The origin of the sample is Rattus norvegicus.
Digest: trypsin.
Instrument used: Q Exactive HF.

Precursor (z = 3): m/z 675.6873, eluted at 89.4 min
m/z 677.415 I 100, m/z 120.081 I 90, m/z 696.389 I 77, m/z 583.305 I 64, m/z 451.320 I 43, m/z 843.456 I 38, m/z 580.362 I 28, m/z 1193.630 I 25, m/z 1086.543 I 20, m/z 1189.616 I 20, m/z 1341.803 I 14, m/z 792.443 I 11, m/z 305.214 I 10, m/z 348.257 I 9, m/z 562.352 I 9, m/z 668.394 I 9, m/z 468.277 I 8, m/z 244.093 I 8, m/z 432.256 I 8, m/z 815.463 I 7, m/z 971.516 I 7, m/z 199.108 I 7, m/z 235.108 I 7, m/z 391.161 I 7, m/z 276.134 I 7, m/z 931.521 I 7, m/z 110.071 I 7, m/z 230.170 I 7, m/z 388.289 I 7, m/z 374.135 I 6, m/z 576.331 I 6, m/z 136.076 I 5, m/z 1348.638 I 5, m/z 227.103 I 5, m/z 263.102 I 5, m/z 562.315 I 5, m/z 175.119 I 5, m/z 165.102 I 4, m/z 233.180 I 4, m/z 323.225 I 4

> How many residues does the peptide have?
Number of residues: 11.

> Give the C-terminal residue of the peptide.
Lysine (K).

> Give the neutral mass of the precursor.
First m/z − 1.00728, then × 3: 2024.040 Da.

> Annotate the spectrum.
451.320 → y(1)+ +K[TMTpro]
580.362 → y(2)+ +E
677.415 → y(3)+ +P
792.443 → y(4)+ +D
468.277 → b(1)+ +[TMTpro]-Y
583.305 → b(2)+ +D
696.389 → b(3)+ +I
843.456 → b(4)+ +F
971.516 → b(5)+ +Q
1086.543 → b(6)+ +D
1348.638 → b(8)+ +FD
562.352 → y(2)-H2O+
668.394 → a(3)+
815.463 → a(4)+
199.108 → internal PE-CO
227.103 → internal PE
235.108 → internal DF-CO
244.093 → internal QD
263.102 → internal DF
276.134 → internal FQ
391.161 → internal FQD
120.081 → immonium F
136.076 → immonium Y
305.214 → intact tag

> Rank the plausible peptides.
[TMTpro]-YDIFQDFDPEK[TMTpro] (prob. 0.99)